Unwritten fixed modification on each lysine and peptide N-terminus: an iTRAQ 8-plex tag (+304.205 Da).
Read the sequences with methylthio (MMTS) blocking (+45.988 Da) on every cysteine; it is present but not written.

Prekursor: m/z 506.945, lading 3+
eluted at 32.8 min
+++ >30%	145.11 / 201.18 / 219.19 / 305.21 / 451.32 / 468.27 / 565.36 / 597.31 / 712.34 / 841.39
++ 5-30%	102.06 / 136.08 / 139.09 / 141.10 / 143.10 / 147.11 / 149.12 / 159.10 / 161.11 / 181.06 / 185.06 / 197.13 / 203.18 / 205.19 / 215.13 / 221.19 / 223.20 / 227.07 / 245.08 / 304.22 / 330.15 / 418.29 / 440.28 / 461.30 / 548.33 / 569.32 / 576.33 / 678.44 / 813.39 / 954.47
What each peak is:
m/z 451.32: y1 +K
m/z 565.36: y2 +N
m/z 678.44: y3 +I
m/z 468.27: b1 +Y
m/z 597.31: b2 +E
m/z 712.34: b3 +D
m/z 841.39: b4 +E
m/z 954.47: b5 +I
m/z 548.33: y2-NH3
m/z 440.28: a1
m/z 569.32: a2
m/z 102.06: imm E
m/z 136.08: imm Y
m/z 305.21: whole tag
Sequences that fit: {"YEDEINK": "99%"}
PTMs: only the fixed ones
Elemental formula: C53[13C]14H107N15[15N]2O22
Calculated mass: 1517.8187 Da
Cleavages seen: 6 of 6
Measured neutral mass: 1517.813 Da
Order taken from the database: none

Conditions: The sample analysed here came from Homo sapiens. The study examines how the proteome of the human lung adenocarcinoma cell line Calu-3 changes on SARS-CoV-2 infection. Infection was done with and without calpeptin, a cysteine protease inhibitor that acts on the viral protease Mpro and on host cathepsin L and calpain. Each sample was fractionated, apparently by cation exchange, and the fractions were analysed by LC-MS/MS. Sample details: strain: Calu-3; material: cells. Digestion protease: trypsin. The mass spectrometer was TripleTOF 5600.